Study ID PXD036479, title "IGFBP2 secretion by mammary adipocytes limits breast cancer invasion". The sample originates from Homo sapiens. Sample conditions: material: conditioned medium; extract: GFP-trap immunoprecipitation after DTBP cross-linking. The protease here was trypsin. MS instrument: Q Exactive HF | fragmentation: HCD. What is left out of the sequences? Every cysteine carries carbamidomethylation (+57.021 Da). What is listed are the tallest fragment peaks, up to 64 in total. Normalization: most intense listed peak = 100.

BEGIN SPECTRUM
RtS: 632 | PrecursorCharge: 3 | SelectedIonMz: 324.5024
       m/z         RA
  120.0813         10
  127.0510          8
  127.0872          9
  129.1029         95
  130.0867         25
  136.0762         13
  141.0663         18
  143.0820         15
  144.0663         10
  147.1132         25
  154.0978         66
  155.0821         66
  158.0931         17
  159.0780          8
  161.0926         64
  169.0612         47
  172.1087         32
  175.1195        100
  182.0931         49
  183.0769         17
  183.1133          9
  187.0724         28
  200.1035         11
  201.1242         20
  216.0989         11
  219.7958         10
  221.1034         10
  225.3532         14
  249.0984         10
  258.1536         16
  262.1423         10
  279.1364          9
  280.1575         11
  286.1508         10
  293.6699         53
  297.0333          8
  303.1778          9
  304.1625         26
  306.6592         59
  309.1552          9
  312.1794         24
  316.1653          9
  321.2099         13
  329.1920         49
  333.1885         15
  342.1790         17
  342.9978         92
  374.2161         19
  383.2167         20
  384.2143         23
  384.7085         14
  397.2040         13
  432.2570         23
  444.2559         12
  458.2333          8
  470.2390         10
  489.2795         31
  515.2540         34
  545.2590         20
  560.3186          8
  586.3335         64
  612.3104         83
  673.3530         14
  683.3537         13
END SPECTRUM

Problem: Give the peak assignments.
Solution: 175.12 = y1 +R, 333.19 = y3 +AS, 432.26 = y4 +V, 489.28 = y5 +G, 586.33 = y6 +P, 293.67 = y6 2+, 329.19 = y7 2+ +A, 187.07 = b2 +AD, 158.09 = y1-NH3, 316.17 = y3-NH3, 384.21 = y9-H2O 2+, 384.71 = y9-NH3 2+, 169.06 = b2-H2O, 159.08 = a2, 216.10 = a3, 200.10 = int. GAA

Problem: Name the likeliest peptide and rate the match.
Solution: ADGAAPGVASR
Est. probability: 99%
Lower-ranked matches: none found

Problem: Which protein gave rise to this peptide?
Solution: EH domain-binding protein 1-like protein 1 (EHBP1L1, Q8N3D4), residues 1200 to 1210.

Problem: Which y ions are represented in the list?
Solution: y1, y3, y4, y5, y6 and y7.

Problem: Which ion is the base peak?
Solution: The peak at m/z 175.1195 is assigned to y1, which represents the last residue (R), charge 1+.